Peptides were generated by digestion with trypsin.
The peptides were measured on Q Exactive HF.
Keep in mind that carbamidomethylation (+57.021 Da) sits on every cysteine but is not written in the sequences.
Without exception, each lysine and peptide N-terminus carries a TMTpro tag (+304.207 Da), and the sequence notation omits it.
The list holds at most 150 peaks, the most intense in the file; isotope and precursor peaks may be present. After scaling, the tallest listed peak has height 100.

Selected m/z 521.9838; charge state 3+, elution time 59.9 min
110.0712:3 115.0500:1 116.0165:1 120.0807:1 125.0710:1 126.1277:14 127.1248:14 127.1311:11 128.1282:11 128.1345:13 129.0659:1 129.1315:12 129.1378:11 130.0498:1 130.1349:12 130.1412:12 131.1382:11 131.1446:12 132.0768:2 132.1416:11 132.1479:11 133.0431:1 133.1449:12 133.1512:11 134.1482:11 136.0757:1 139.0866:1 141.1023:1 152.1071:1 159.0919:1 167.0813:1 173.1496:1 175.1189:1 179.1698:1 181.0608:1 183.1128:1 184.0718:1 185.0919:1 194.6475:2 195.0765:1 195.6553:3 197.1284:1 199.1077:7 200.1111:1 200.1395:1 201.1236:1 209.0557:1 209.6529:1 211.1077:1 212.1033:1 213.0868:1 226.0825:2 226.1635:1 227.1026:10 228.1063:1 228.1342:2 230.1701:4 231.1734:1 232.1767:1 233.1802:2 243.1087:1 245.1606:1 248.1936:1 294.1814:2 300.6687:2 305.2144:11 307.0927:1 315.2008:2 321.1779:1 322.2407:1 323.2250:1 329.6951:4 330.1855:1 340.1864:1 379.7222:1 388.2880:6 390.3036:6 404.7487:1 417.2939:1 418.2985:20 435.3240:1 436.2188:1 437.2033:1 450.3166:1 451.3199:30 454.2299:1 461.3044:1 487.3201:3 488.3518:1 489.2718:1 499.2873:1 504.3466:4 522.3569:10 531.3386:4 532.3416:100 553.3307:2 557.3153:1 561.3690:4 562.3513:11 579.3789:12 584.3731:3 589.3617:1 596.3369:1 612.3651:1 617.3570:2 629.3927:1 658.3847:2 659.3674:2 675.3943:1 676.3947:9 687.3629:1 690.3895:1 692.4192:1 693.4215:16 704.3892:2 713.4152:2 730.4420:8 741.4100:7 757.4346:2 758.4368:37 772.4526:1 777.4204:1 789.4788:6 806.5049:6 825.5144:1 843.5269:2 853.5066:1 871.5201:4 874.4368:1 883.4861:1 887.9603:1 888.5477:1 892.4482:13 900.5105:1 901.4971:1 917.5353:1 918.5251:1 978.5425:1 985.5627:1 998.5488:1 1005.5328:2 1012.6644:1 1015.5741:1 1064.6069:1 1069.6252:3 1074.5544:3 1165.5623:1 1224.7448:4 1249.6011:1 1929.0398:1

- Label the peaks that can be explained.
  y_1 (451.3199), y_1^2 (226.1635), y_2 (579.3789), y_3 (693.4215), y_4 (806.5049), b_1 (418.2985), b_2 (532.3416), b_3 (629.3927), b_4 (758.4368), b_5 (871.5201), b_6 (985.5627), y_2-H2O (561.3690), y_2-NH3 (562.3513), y_3-NH3 (676.3947), y_4-NH3 (789.4788), y_5-H2O (917.5353), y_5-NH3 (918.5251), y_6-NH3 (1015.5741), b_3-NH3 (612.3651), b_4-NH3 (741.4100), b_5-H2O (853.5066), a_1 (390.3036), a_2 (504.3466), a_4 (730.4420), a_5 (843.5269), int PE-CO (199.1077), int LN-CO (200.1395), int NP (212.1033), int PE (227.1026), int LN (228.1342), int NQ (243.1087), int PEL (340.1864), int NPEL (454.2299), intact tag (305.2144), tag reporter (126.1277), tag reporter (127.1248), tag reporter (127.1311), tag reporter (128.1282), tag reporter (128.1345), tag reporter (129.1315), tag reporter (129.1378), tag reporter (130.1349), tag reporter (130.1412), tag reporter (131.1382), tag reporter (131.1446), tag reporter (132.1416), tag reporter (132.1479), tag reporter (133.1449), tag reporter (133.1512), tag reporter (134.1482), int PE-CO+i (200.1111), int PE+i (228.1063)

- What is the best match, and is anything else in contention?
  INPELNQK
Match confidence: 0.99
Also possible: nothing close

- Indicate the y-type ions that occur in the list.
  y1, y2, y3 and y4.

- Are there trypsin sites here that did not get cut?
  Zero.

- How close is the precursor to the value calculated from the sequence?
  The mass error is +1.2 ppm, as the calculated m/z is 521.9832.